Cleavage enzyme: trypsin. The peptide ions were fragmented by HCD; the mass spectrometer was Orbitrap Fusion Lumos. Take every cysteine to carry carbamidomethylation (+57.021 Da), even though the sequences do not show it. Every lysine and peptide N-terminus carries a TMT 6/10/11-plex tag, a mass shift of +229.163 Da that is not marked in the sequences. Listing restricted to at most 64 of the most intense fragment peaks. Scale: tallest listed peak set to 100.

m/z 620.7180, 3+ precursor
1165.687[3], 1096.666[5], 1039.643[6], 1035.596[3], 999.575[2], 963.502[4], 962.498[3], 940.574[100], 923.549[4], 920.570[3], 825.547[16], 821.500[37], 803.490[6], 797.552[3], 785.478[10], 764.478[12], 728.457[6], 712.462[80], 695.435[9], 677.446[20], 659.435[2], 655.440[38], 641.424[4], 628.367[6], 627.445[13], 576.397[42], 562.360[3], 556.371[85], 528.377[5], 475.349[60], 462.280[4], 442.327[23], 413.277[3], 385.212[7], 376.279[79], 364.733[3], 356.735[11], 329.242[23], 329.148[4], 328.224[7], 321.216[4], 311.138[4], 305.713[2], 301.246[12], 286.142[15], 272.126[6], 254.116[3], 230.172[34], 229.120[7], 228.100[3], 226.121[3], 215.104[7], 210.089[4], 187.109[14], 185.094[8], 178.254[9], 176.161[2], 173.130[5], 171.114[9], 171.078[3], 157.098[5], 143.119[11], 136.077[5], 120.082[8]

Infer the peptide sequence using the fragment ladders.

The precursor is at m/z 620.7180, its charge is 3+, and its neutral mass is 1859.132 Da.

y series from the C-terminal end, starting value H2O + H+ (19.018):
y1 376.279: +357.261 = K(+229.16)
y2 475.349: +99.070 = V
y3 576.397: +101.048 = T
y4 677.446: +101.049 = T
y5 764.478: +87.032 = S
y6 821.500: +57.022 = G
y7 920.570: +99.070 = V
y8 1035.596: +115.026 = D
From the end of the y ladder to the whole peptide (MH+): 824.54 = an open gap

b ladder, starting at 1.007 for a proton, read from the N-terminus:
b1 329.242: +328.235 = V with the terminal +229.16
b2 442.327: +113.085 = L/I
b3 556.371: +114.044 = N
b4 655.440: +99.069 = V
b5 712.462: +57.022 = G
b6 825.547: +113.085 = L/I
b7 940.574: +115.027 = D
b8 1039.643: +99.069 = V
b9 1096.666: +57.023 = G

Matched peptide: VLNVGLDVGSTTVK. Calculated mass: 1859.113 Da. The steps do not tell L from I, so the letters chosen there are not shown by the ladders.

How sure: 0.99
Matched peaks: 143.119 -> internal-GL-CO, 157.098 -> internal-VG, 171.114 -> internal-GL, 187.109 -> internal-DV-CO, 215.104 -> internal-DV, 229.120 -> internal-LD, 230.172 -> whole tag, 272.126 -> internal-DVG, 286.142 -> internal-GLD, 301.246 -> a(1), 329.242 -> b(1), 376.279 -> y(1), 385.212 -> internal-VGLD, 442.327 -> b(2), 475.349 -> y(2), 528.377 -> a(3), 556.371 -> b(3), 576.397 -> y(3), 627.445 -> a(4), 655.440 -> b(4), 659.435 -> y(4)-H2O, 677.446 -> y(4), 695.435 -> b(5)-NH3, 712.462 -> b(5), 764.478 -> y(5), 797.552 -> a(6), 803.490 -> y(6)-H2O, 821.500 -> y(6), 825.547 -> b(6), 920.570 -> y(7), 923.549 -> b(7)-NH3, 940.574 -> b(7), 1035.596 -> y(8), 1039.643 -> b(8), 1096.666 -> b(9), 1165.687 -> b(10)-H2O